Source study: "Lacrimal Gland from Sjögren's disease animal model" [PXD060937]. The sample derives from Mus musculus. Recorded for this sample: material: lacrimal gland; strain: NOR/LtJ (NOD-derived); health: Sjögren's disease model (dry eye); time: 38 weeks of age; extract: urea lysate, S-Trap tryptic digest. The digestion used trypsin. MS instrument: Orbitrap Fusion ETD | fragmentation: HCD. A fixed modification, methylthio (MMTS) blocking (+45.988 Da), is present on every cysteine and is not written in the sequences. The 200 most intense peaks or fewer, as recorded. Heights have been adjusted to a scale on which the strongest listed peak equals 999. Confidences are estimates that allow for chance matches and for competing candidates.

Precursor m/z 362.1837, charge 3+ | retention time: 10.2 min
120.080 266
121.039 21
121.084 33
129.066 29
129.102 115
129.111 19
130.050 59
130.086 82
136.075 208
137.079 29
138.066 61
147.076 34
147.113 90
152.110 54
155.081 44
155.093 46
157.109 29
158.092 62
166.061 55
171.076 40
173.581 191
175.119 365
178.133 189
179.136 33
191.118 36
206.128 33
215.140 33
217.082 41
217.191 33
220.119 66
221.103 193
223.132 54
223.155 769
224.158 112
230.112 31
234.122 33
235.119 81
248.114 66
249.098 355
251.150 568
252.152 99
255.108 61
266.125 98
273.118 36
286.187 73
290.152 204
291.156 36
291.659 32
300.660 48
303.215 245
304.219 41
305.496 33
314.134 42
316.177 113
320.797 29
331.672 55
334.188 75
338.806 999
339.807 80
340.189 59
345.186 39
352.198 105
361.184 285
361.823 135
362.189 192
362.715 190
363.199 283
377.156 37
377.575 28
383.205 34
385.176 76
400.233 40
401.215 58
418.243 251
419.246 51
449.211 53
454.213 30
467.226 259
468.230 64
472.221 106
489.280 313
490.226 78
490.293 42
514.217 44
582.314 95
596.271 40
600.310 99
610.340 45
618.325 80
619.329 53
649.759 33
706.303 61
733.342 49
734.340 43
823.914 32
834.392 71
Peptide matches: {"HITDEADRK": 0.99}
Modifications: none | Calculated monoisotopic mass: 1083.5309 Da | Mass error: -1.5 ppm | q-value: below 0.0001 | From protein: Tropomyosin alpha-4 chain (Tpm4, Q6IRU2) | Position in protein: 117-125 | Taxon: Mus musculus
Ions assigned: a2 223.155; b2 251.150; y4 489.280; b4 467.226; y3 418.243; y2 303.215; y1-H2O 129.102; a2 M+1 224.158; b3 352.198; y5-H2O 600.310; b2 M+1 252.152; y1 147.113; y1-NH3 130.086; y5 618.325; b3-H2O 334.188; y2-NH3 286.187; y7 834.392; b4 M+1 468.230; y3-NH3 401.215; y2^2 152.110; b4-H2O 449.211; y5 M+1 619.329; y3 M+1 419.246; y6 733.342; y5-H2O^2 300.660; y6 M+1 734.340; y2 M+1 304.219; b5 596.271; y3-H2O 400.233